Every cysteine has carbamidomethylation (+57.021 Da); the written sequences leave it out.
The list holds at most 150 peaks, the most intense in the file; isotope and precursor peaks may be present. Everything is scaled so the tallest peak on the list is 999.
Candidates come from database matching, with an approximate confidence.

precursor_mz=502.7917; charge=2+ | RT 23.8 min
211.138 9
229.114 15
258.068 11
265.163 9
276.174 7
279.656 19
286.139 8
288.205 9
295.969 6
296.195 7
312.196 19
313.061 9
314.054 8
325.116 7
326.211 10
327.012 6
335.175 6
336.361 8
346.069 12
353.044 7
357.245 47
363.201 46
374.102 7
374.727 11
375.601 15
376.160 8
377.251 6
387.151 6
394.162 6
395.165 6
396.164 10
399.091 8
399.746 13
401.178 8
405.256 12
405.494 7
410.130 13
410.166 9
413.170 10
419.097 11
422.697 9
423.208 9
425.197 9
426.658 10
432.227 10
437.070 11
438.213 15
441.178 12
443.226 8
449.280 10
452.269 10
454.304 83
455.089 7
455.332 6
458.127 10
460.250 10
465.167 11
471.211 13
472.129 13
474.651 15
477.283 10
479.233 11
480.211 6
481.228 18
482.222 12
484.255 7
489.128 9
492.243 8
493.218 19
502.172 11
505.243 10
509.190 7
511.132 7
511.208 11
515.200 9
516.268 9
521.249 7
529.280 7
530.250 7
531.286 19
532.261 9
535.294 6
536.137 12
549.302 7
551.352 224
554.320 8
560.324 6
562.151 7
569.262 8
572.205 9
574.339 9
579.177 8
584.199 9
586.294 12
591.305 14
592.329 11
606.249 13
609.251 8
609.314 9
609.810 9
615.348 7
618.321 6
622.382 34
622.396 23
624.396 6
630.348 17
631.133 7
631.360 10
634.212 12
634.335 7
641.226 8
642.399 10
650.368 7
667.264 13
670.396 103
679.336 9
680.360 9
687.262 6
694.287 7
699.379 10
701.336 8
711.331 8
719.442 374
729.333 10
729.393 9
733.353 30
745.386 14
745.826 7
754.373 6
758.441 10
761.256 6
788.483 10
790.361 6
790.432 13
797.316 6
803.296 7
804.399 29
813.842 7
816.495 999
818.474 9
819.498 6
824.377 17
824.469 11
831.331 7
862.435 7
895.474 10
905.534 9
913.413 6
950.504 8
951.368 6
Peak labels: 357.245 -> y3 +PLK, 454.304 -> y4 +P, 551.352 -> y5 +P, 622.396 -> y6 +A, 719.442 -> y7 +P, 816.495 -> y8 +P, 452.269 -> y9++ +S, 286.139 -> b3 +TSP, 745.386 -> b8, 363.201 -> int(PPAP)
First choice: TSPPAPPPLK (confidence 99%)
Modifications: none
Molecular formula: C47H77N11O13
Calculated mass: 1003.5702 Da
Share of listed intensity explained: 55%
Protein: D,D-heptose 1,7-bisphosphate phosphatase (CCNA_03731, A0A0H3CCB7)
Residues: 2-11
Protein's organism: Caulobacter vibrioides
Order taken from the database: L9-K10

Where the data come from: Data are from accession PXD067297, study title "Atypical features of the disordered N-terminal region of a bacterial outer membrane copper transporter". The sample under study is from Caulobacter vibrioides NA1000. Sample conditions: strain: NA1000; medium: PYE. Proteins were proteolysed with trypsin. Acquisition was done on timsTOF Pro.